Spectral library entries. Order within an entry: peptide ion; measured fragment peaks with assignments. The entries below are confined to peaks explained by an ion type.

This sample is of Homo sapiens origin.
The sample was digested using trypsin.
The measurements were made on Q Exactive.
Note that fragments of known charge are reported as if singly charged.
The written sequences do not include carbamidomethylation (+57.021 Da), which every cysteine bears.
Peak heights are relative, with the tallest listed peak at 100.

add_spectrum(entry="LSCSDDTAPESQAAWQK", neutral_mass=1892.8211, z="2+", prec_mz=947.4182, data={133.043: (19, "immonium C(cam)"), 147.113: (4, "y1"), 159.091: (5, "immonium W"), 173.128: (3, "a2"), 201.123: (6, "b2"), 227.102: (2, "int PE"), 230.058: (3, "int SC-H2O"), 248.069: (14, "int SC"), 257.160: (3, "y2-H2O"), 258.144: (4, "y2-NH3"), 275.172: (6, "y2"), 343.143: (14, "b3-H2O"), 363.095: (9, "int CSD"), 450.127: (4, "int SCSD"), 461.249: (19, "y3"), 478.125: (5, "int CSDD"), 532.288: (13, "y4"), 603.325: (11, "y5"), 818.414: (10, "y7"), 1044.511: (100, "y9"), 1115.554: (20, "y10"), 1216.589: (6, "y11"), 1331.623: (8, "y12")})
Estimated probability: 0.99